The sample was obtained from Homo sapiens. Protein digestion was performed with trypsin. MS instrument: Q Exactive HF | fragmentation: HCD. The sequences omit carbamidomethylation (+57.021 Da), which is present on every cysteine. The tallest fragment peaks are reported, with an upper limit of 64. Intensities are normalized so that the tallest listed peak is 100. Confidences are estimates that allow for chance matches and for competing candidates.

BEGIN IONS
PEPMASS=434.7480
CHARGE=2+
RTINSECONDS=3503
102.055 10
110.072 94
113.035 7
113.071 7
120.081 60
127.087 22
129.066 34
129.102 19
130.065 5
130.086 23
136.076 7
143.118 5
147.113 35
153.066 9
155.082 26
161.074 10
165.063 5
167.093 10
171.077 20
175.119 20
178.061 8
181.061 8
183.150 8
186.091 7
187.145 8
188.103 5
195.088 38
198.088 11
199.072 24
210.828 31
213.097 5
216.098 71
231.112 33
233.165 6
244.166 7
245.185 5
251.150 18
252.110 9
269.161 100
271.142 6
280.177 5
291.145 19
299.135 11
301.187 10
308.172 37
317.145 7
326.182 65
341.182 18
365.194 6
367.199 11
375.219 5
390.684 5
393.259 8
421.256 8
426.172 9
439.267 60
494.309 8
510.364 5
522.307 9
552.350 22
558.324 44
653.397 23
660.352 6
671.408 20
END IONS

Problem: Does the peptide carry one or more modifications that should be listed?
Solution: No, nothing to report.

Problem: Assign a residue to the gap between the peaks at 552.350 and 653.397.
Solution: Here the gap is 101.047, a match for threonine (T) with its residue mass of 101.048.

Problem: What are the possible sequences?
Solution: TNTLLGHL 0.99

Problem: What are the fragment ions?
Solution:
imm(H) 110.072
a2 188.103
b2-H2O 198.088
b2-NH3 199.072
b2 216.098
y2-H2O 251.150
y2 269.161
b3-H2O 299.135
y3-H2O 308.172
b3 317.145
y3 326.182
y7-H2O^2 375.219
y4-H2O 421.256
y4 439.267
y5 552.350
y6 653.397

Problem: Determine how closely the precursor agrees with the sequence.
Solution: From the calculated m/z, 434.7480, an error of 0.0 ppm follows.

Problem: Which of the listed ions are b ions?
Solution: b2 and b3.

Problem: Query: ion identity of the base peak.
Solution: The signal at m/z 269.161 is annotated y2: the last 2 residues (HL), charge 1+.

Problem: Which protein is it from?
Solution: Laminin subunit alpha-3 (LAMA3, Q16787), residues 265 to 272 (not unique: other genes encoding it, 1).